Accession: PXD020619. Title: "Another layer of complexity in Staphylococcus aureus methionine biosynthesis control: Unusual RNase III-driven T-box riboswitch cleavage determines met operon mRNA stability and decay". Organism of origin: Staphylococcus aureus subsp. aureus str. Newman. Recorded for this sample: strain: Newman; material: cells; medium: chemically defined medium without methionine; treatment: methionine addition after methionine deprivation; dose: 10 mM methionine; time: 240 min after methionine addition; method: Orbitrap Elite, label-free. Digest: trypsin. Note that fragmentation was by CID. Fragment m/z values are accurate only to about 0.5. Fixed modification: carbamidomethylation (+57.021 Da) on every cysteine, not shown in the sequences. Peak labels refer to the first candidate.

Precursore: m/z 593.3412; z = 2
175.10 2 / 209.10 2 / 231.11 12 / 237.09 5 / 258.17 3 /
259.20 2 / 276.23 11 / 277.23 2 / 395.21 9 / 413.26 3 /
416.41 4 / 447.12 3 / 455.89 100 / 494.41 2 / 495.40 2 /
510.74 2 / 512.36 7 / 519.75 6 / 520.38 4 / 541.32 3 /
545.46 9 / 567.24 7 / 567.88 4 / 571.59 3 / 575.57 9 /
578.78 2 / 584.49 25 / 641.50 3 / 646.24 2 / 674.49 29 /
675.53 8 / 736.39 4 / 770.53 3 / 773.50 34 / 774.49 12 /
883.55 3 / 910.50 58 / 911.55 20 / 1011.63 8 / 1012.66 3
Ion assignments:
y1: 175.10
y3: 416.41
y4: 545.46
y5: 674.49
y6: 773.50
y7: 910.50
y7²⁺: 455.89
b2: 276.23
b3: 413.26
b4: 512.36
b5: 641.50
b6: 770.53
b7: 883.55
b8: 1011.63
b2-H2O: 258.17
b3-H2O: 395.21
b4-H2O: 494.41
b4-NH3: 495.40
precursor-H2O²⁺: 584.49
y5 iso1: 675.53
y6 iso1: 774.49
y7 iso1: 911.55
b8 iso1: 1012.66
Peptide: FKHVEELKR
Probability correct: 99%
PTMs: none | Molecular formula: C54H88N16O14 | Theoretical neutral mass: 1184.6666 Da | Mass error: +1.1 ppm | Explained intensity: 83% | Bonds covered: 7 of 8 | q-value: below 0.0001 | Protein match: UDP-N-acetylglucosamine 1-carboxyvinyltransferase 2 (murA2, P65456) | Protein's organism: Staphylococcus aureus | Observed mass: 1184.668 Da | Order not shown by the fragments: F1-K2